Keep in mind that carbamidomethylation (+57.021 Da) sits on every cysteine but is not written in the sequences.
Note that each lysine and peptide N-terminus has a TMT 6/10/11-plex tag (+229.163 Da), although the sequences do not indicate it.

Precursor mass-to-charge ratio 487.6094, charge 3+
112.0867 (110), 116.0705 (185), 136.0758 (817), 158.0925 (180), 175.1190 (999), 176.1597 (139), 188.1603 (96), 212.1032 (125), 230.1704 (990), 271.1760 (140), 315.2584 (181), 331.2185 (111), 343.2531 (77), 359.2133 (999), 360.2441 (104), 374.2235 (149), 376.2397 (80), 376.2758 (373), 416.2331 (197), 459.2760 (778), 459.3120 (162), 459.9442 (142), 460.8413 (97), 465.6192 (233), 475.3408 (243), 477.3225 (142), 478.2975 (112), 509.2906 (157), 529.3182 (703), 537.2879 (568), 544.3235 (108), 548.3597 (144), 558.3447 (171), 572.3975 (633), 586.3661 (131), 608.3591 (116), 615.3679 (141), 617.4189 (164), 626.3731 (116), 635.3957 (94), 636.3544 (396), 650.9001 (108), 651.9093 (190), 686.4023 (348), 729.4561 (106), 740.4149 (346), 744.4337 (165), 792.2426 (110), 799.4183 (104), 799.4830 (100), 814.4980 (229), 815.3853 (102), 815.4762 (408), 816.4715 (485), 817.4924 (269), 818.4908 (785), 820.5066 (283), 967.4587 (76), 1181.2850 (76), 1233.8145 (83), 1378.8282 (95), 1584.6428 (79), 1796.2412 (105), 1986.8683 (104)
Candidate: GSYVYNATK (confidence 0.99)
Chemical formula: C61[13C]8H107N13[15N]2O19
Error: -0.9 ppm
Backbone bonds with an ion: 7 of 8
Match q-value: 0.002
From protein: Elongation factor G (fusA, Q31PV4)
Peak labels: 136.0758 -> immonium Y, 230.1704 -> tag ion, 374.2235 -> b2, 376.2758 -> y1, 459.3120 -> y2-H2O, 477.3225 -> y2, 509.2906 -> a3, 537.2879 -> b3, 548.3597 -> y3, 608.3591 -> a4, 636.3544 -> b4, 799.4183 -> b5
Probable second peptide in the scan: DALPNM[Oxidation]PVK (3+), giving 416.2331 -> b2, 475.3408 -> y2, 529.3182 -> b3, 572.3975 -> y3, 626.3731 -> b4, 740.4149 -> b5

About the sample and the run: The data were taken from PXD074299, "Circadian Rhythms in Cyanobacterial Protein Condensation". The sample originates from Synechococcus elongatus PCC 7942 = FACHB-805. Pellet and supernatant proteins chloroform-methanol extracted, trypsin digested, TMT labelled and fractionated; nano C18 Reprosil column, 180 min ACN gradient, Orbitrap Fusion Lumos DDA top20 HCD. Sample details: strain: PCC 7942; time: dusk; extract: insoluble pellet fraction. The enzyme used for digestion was trypsin. Run on Orbitrap Fusion Lumos, fragmented with HCD.